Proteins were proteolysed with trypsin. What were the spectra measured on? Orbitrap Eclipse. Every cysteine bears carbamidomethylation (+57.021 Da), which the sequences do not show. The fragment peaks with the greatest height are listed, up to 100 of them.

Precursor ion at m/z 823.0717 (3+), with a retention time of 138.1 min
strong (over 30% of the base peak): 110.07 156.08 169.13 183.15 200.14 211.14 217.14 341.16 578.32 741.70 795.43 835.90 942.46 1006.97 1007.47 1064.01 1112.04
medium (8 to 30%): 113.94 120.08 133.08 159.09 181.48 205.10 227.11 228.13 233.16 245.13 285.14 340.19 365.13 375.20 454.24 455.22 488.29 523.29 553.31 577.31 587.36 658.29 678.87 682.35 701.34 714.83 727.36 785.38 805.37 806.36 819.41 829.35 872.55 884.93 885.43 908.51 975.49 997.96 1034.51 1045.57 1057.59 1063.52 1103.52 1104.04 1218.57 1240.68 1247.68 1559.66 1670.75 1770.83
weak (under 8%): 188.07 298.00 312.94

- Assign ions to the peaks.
  y1	156.08
y2	227.11
y3	341.16
y4	454.24
y5	553.31
y6	682.35
y7	795.43
y8	908.51
y9	1045.57
y9++	523.29
y11	1247.68
y14++	819.41
y15++	884.93
y16++	942.46
y17++	1006.97
y18++	1063.52
y19++	1112.04
y19+++	741.70
y20+++	785.38
b2	245.13
b17++	1007.47
b18++	1064.01
y17-H2O++	997.96
y19-NH3++	1103.52
a2	217.14
internal PL-CO	183.15
internal IN-CO	200.14
internal PL	211.14
internal IN	228.13
internal PLE	340.19
internal PLED	455.22
imm H	110.07
imm F	120.08
y15++ isotope	885.43

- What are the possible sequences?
  IMPLEDMNEFTTHILEVINAH 0.99